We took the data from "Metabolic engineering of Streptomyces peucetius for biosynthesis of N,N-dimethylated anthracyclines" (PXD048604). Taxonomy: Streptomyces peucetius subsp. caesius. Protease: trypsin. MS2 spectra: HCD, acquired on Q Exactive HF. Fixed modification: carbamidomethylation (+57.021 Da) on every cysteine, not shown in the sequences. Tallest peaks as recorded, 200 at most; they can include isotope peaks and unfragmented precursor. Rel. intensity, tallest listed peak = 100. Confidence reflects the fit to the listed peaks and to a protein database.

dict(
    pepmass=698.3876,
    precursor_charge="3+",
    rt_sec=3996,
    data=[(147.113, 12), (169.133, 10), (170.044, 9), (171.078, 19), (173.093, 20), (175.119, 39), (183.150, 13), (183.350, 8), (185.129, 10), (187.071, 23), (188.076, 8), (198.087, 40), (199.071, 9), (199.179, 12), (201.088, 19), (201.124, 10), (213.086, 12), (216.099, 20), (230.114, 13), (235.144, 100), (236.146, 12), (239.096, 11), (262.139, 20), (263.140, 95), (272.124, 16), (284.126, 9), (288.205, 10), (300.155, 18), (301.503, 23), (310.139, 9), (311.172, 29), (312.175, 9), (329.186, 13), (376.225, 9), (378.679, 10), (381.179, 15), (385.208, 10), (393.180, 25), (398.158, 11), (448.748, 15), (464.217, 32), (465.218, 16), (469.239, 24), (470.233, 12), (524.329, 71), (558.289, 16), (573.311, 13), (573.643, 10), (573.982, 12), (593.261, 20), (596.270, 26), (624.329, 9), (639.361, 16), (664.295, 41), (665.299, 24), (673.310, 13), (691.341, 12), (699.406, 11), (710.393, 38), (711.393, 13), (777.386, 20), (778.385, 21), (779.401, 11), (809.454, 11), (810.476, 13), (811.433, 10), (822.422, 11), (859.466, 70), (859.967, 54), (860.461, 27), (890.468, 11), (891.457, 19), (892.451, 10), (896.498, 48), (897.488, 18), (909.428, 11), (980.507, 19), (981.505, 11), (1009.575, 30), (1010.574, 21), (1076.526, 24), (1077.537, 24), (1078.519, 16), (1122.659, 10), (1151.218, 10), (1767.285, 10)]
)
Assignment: VYLPPDANTLLSVADHVLR
Confidence in the match: firm, 99%
Other candidates: n/a
Modified residues: none
Formula: C95H153N25O28
Calculated monoisotopic mass: 2092.1317 Da
Share of listed intensity explained: 47%
Backbone bonds with an ion: 11 of 18
Measured neutral mass: 2092.141 Da
Ions assigned: {"175.119": "y1", "235.144": "a2", "236.146": "a2 isotope", "263.140": "b2", "284.126": "PDA internal", "288.205": "y2", "310.139": "PPD internal", "311.172": "y5-18^2", "376.225": "b3", "381.179": "PPDA internal", "448.748": "y8^2", "524.329": "y4", "573.311": "y16^3", "573.643": "y16^3 isotope", "573.982": "y16^3 2nd isotope", "596.270": "PPDANT internal", "639.361": "y5", "710.393": "y6", "711.393": "y6 isotope", "809.454": "y7", "859.466": "y16^2", "859.967": "y16^2 isotope", "860.461": "y16^2 2nd isotope", "896.498": "y8", "1009.575": "y9", "1010.574": "y9 isotope", "1122.659": "y10"}